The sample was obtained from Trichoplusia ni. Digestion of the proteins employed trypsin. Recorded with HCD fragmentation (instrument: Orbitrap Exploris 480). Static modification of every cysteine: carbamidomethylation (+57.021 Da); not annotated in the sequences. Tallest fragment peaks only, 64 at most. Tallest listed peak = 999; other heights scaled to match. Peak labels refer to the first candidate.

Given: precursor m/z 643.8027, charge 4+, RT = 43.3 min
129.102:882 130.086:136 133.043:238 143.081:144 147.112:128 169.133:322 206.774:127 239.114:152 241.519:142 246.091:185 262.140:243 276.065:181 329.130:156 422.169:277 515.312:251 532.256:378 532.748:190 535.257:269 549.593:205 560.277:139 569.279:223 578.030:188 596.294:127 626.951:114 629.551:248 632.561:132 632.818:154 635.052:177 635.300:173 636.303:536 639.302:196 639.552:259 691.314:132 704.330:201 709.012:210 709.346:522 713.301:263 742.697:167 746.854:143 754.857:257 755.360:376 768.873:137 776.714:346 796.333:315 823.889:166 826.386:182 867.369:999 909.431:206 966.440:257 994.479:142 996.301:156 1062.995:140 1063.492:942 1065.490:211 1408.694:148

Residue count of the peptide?
23 amino acid residues.

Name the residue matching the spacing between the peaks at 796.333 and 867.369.
The gap amounts to 71.036; the matching residue is alanine (A) at residue mass 71.037.

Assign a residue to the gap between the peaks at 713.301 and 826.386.
A difference of 113.085 is observed; it matches leucine or isoleucine (L/I), residue mass 113.084.

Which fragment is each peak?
{"y_7": 867.37, "y_9": 1063.49, "y_1-H2O": 129.10, "y_5": 636.30, "y_18+++ iso1": 709.35, "y_9++": 532.26, "b_14++": 755.36, "y_6": 796.33, "y_3": 422.17, "y_4": 535.26, "b_7": 713.30, "p-NH3++++": 639.55, "y_8": 966.44, "y_13++": 754.86, "y_22++++": 629.55, "y_2": 262.14, "Imm-C(cam)": 133.04, "b_16+++": 569.28, "y_18+++": 709.01, "b_9-H2O": 909.43, "y_12++": 704.33, "p-H2O++++": 639.30, "b_10++": 532.75, "b_3": 246.09, "b_8": 826.39, "int(CD)": 276.07, "y_19+++": 742.70, "b_4-H2O": 329.13, "int(TH)": 239.11, "b_14-NH3++": 746.85, "y_17++": 994.48, "y_18++": 1063.00, "y_1-NH3": 130.09, "b_13++": 691.31, "y_1": 147.11, "y_10++": 596.29}

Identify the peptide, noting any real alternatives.
GGMTTHQLTHTSEKPVACTLCDK
Probability: 99%